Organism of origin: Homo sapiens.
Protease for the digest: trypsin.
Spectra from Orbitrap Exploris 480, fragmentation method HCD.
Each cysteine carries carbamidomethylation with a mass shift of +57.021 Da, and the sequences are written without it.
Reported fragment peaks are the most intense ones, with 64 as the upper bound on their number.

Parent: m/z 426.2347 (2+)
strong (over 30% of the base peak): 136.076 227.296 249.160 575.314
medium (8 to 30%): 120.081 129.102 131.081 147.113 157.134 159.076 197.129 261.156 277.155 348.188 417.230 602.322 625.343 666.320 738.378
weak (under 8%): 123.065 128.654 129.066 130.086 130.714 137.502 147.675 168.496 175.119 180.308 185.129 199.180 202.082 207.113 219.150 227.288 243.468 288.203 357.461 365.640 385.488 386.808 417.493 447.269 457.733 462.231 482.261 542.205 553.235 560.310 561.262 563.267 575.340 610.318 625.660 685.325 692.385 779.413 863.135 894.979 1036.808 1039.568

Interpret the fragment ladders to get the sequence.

The precursor ion at m/z 426.2347 carries charge 2+, so its neutral mass is 850.455 Da.

y series, read from the C-terminus, starting from water plus a proton (19.018):
y1 147.113: +128.095 = K
y2 261.156: +114.043 = N
y3 348.188: +87.032 = S
y4 462.231: +114.043 = N
y5 575.314: +113.083 = L/I
y6 738.378: +163.064 = Y
Spacing between the final y ion and MH+: 113.08 = L/I

Sequence matched: LYLNSNK (theoretical mass 850.455 Da). The steps do not tell L from I, so the letters chosen there are not shown by the ladders.

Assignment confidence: almost certain, 99%
Labelled peaks: 129.102 (y1-H2O), 130.086 (y1-NH3), 136.076 (Y immonium), 147.113 (y1), 249.160 (a2), 261.156 (y2), 277.155 (b2), 348.188 (y3), 417.230 (parent-H2O++), 462.231 (y4), 575.314 (y5), 738.378 (y6)